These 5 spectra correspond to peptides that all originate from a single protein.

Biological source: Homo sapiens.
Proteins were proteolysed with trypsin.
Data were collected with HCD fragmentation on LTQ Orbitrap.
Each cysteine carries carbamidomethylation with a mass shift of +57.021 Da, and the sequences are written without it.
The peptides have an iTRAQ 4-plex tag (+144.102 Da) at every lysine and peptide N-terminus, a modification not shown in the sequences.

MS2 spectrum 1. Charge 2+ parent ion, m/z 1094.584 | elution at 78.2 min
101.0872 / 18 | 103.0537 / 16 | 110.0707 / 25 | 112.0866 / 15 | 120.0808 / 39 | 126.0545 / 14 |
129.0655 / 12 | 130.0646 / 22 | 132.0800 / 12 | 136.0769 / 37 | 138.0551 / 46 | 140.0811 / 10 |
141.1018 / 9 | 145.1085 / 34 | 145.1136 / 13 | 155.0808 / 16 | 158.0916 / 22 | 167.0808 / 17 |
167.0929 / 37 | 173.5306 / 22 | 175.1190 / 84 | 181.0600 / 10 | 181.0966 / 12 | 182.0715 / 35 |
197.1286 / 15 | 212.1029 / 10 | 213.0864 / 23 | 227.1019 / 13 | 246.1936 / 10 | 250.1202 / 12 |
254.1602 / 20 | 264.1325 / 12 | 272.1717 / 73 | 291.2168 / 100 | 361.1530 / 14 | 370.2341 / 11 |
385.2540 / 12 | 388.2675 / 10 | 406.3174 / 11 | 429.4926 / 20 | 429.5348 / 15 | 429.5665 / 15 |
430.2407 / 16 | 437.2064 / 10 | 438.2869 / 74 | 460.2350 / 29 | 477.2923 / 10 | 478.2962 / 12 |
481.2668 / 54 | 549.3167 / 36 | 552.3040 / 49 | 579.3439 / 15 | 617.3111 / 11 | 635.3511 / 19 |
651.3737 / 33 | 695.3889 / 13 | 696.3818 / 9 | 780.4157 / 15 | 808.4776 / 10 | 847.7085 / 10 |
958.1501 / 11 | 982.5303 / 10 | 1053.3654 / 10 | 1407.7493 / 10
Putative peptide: HAQAVEELTEQLEQFK
Confidence: confident
Assignments: 291.2168 [y1], 438.2869 [y2], 695.3889 [y4], 808.4776 [y5], 481.2668 [b3], 552.3040 [b4], 651.3737 [b5], 780.4157 [b6], 549.3167 [y3-NH3], 110.0707 [imm. H], 120.0808 [imm. F], 145.1085 [cleaved tag]

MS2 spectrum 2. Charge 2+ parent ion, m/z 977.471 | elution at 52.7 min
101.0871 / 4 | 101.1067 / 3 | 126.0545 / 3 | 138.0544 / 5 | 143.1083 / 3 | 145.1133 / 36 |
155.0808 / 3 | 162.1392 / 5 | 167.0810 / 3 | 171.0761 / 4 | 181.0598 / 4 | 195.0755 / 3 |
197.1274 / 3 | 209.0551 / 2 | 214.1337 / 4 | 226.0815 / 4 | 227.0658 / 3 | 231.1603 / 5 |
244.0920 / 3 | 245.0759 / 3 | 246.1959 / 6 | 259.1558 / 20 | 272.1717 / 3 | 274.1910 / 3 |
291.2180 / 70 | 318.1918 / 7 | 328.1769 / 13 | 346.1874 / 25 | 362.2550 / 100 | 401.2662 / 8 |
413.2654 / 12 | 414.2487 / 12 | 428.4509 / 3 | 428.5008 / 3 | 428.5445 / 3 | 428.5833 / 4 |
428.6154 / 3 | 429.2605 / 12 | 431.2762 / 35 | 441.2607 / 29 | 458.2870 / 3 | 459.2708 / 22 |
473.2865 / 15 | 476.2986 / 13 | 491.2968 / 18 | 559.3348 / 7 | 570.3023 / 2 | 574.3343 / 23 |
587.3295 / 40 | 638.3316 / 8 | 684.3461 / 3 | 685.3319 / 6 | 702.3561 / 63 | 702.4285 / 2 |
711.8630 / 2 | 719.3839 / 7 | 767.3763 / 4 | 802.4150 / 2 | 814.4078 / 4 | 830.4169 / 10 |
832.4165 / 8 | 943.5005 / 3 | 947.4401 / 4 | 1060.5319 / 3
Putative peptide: NSLQDQLDEEM[Oxidation]EAK
Confidence: confident
Assignments: 291.2180 [y1], 362.2550 [y2], 491.2968 [y3], 638.3316 [y4], 767.3763 [y5], 259.1558 [b1], 346.1874 [b2], 459.2708 [b3], 587.3295 [b4], 702.3561 [b5], 830.4169 [b6], 943.5005 [b7], 274.1910 [y1-NH3], 473.2865 [y3-H2O], 574.3343 [y4-CH4SO], 832.4165 [y6-CH4SO], 1060.5319 [y8-CH4SO], 328.1769 [b2-H2O], 441.2607 [b3-H2O], 570.3023 [b4-NH3], 684.3461 [b5-H2O], 685.3319 [b5-NH3], 231.1603 [a1], 318.1918 [a2], 431.2762 [a3], 559.3348 [a4], 227.0658 [internal-DE-H2O], 244.0920 [internal-QD], 245.0759 [internal-DE]

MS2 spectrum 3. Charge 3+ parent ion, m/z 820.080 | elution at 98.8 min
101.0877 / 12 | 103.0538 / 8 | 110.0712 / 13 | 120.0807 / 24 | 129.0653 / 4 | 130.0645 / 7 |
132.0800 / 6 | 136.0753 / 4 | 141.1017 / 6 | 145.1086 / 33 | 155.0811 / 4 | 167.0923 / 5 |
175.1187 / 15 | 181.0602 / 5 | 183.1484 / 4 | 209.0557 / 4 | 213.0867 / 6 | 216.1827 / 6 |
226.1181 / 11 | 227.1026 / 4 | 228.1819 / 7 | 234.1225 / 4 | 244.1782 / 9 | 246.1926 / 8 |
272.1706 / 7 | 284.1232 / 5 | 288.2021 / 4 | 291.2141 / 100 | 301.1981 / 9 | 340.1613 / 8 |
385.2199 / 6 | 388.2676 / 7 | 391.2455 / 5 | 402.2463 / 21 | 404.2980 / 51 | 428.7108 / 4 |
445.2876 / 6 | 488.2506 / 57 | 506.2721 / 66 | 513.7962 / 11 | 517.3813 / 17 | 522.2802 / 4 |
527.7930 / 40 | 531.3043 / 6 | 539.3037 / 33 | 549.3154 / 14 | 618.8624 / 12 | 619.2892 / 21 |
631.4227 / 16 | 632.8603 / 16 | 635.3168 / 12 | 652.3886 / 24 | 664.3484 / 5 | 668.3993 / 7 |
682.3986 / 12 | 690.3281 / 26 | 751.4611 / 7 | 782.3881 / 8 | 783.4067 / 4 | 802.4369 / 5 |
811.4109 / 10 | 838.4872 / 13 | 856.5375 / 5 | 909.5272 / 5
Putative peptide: VEDMAELTCLNEASVLHNLR
Confidence: confident
Assignments: 175.1187 [y1], 288.2021 [y2], 402.2463 [y3], 539.3037 [y4], 652.3886 [y5], 751.4611 [y6], 838.4872 [y7], 909.5272 [y8], 244.1782 [b1], 488.2506 [b3], 619.2892 [b4], 690.3281 [b5], 385.2199 [y3-NH3], 522.2802 [y4-NH3], 216.1827 [a1], 110.0712 [imm. H], 145.1086 [cleaved tag]

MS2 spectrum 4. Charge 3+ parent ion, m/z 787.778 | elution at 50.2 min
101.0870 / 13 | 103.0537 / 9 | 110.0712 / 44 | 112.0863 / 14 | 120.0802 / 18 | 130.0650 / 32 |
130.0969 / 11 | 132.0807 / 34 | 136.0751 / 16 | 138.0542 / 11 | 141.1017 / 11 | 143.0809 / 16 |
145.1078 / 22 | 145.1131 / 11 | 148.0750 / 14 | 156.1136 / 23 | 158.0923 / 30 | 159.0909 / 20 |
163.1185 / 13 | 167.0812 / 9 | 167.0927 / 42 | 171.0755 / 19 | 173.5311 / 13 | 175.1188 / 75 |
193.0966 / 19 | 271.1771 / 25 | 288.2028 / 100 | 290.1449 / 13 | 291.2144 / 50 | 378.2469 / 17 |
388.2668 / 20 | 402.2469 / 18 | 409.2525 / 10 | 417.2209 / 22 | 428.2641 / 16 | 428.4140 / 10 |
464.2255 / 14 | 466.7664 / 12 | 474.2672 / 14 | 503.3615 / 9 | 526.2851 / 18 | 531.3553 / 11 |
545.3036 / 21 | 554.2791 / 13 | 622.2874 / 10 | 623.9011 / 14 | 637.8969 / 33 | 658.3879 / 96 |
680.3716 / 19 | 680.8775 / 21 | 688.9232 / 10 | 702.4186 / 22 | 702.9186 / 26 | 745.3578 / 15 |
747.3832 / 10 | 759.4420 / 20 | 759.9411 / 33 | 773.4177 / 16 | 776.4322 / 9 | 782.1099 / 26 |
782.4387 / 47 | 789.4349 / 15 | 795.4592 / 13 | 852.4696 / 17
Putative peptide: NKQTLEKENADLAGELR
Confidence: confident
Assignments: 175.1188 [y1], 288.2028 [y2], 474.2672 [y4], 545.3036 [y5], 658.3879 [y6], 773.4177 [y7], 680.3716 [y11^2], 531.3553 [b2], 637.8969 [b7^2], 702.4186 [b8^2], 759.4420 [b9^2], 852.4696 [b11^2], 158.0923 [y1-NH3], 271.1771 [y2-NH3], 428.2641 [b5-H2O^2], 503.3615 [a2], 782.1099 [precursor-NH3^3], 112.0863 [imm. R-NH3], 145.1078 [cleaved tag], 680.8775 [y11^2 13C], 702.9186 [b8^2 13C], 759.9411 [b9^2 13C], 782.4387 [precursor-NH3^3 13C]

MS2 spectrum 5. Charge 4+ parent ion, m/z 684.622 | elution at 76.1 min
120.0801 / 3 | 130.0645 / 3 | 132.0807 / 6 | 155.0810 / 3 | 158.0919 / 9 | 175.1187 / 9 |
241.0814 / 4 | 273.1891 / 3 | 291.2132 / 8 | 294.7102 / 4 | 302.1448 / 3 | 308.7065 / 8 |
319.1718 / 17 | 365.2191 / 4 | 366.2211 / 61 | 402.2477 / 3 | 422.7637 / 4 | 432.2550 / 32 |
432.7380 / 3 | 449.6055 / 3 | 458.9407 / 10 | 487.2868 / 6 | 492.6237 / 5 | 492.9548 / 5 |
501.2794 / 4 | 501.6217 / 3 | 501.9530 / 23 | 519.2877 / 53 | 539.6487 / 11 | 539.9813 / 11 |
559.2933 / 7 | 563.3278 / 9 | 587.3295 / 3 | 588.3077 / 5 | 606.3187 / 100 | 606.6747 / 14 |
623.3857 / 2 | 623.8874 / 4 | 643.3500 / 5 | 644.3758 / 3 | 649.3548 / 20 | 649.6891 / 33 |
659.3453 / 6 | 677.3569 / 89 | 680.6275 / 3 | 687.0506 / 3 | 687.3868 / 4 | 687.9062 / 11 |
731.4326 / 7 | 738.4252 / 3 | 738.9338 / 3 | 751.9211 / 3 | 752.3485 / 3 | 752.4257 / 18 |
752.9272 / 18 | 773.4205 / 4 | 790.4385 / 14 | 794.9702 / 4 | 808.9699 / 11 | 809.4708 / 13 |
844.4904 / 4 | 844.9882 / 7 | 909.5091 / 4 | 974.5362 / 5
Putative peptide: KQADLEKEELAEELASSLSGR
Confidence: confident
Assignments: 175.1187 [y1], 319.1718 [y3], 432.2550 [y4], 519.2877 [y5], 606.3187 [y6], 677.3569 [y7], 790.4385 [y8], 588.3077 [y15^3], 273.1891 [b2^2], 308.7065 [b3^2], 731.4326 [b4], 366.2211 [b4^2], 422.7637 [b5^2], 487.2868 [b6^2], 623.3857 [b7^2], 687.9062 [b8^2], 458.9407 [b8^3], 752.4257 [b9^2], 501.9530 [b9^3], 808.9699 [b10^2], 539.6487 [b10^3], 844.4904 [b11^2], 563.3278 [b11^3], 649.3548 [b13^3], 687.0506 [b14^3], 158.0919 [y1-NH3], 302.1448 [y3-NH3], 501.2794 [y5-H2O], 659.3453 [y7-H2O], 773.4205 [y8-NH3], 402.2477 [internal-EK], 644.3758 [internal-LEKE], 539.9813 [b10^3 13C], 623.8874 [b7^2 13C], 649.6891 [b13^3 13C], 687.3868 [b14^3 13C], 752.9272 [b9^2 13C], 809.4708 [b10^2 13C], 844.9882 [b11^2 13C]

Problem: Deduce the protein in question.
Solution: Myosin-11 (MYH11, P35749).